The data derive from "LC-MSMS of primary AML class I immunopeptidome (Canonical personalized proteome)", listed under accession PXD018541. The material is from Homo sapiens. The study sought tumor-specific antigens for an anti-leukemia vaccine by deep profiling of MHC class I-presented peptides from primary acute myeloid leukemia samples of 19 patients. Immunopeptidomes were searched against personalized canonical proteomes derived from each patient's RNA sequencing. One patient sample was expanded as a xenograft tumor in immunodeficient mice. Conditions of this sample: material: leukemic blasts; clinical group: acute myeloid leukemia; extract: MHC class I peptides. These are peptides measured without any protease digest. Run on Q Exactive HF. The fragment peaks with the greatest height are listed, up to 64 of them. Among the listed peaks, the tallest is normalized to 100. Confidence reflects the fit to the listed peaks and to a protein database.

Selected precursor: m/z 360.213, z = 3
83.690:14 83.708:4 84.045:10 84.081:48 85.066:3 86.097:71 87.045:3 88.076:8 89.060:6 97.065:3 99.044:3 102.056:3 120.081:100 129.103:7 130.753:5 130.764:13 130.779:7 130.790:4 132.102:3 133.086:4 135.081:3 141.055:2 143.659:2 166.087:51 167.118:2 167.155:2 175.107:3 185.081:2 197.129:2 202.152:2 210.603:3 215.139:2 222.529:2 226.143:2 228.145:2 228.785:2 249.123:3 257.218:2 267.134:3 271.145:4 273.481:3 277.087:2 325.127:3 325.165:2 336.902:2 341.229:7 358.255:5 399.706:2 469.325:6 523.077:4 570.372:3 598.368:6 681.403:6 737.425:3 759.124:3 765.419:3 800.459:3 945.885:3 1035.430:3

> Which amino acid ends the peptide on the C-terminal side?
Phenylalanine, F.

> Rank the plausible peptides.
RALKEITTF (prob. 0.99)

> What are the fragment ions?
- imm E-H2O, 84.045
- imm K-NH3, 84.081
- imm L/I, 86.097
- imm E, 102.056
- imm F, 120.081
- y1, 166.087
- internal IT-H2O, 197.129
- internal IT, 215.139
- b2, 228.145
- y2-H2O, 249.123
- y2, 267.134
- b3, 341.229
- b4, 469.325
- a5, 570.372
- b5, 598.368

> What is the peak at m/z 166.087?
The identity of the m/z 166.087 peak is y1: the last residue (F), charge 1+.

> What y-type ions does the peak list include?
y1 and y2.